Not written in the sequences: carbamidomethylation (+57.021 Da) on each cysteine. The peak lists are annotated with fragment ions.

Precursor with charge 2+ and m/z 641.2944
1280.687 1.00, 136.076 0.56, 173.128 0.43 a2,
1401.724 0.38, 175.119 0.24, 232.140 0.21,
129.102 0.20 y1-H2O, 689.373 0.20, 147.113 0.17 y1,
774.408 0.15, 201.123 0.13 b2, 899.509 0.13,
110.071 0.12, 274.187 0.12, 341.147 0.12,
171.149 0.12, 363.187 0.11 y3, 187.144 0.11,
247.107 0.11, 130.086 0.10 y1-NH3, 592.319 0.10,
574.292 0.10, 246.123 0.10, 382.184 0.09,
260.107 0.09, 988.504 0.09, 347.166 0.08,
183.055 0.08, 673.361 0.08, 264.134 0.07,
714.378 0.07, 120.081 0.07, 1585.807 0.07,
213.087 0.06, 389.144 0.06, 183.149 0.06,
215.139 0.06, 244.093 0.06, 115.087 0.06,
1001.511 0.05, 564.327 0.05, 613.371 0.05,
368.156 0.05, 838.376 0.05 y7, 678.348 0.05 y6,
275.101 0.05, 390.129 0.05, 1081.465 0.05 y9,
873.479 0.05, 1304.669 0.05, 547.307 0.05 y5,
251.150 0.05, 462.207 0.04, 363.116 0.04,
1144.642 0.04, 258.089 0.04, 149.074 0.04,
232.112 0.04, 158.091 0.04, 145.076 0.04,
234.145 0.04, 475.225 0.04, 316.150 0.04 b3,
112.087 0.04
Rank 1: SLDQCMAISEK
P(correct): 99%
Close rivals: nothing close
Chemical formula: C51H88N14O20S2; Calculated mass: 1280.5741 Da; Error: +0.1 ppm; Bonds covered: 7 of 10; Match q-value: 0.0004; Neutral mass: 1280.574 Da; Stretches of unproven order: S1-L2, A7-I8, S9-E10

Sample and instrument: Species listed for the study: Spodoptera frugiperda and Trichoplusia ni. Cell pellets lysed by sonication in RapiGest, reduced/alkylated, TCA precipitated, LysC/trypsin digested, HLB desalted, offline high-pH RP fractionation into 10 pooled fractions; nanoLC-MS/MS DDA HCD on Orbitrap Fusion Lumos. Recorded for this sample: strain: Sf21; material: cells; extract: tryptic peptides, high pH reversed-phase prefractionated; method: MaxQuant Andromeda peak list, HCD FTMS. Peptides were produced with trypsin as the protease. Where isotope peaks gave a fragment's charge, it was converted to its singly charged m/z.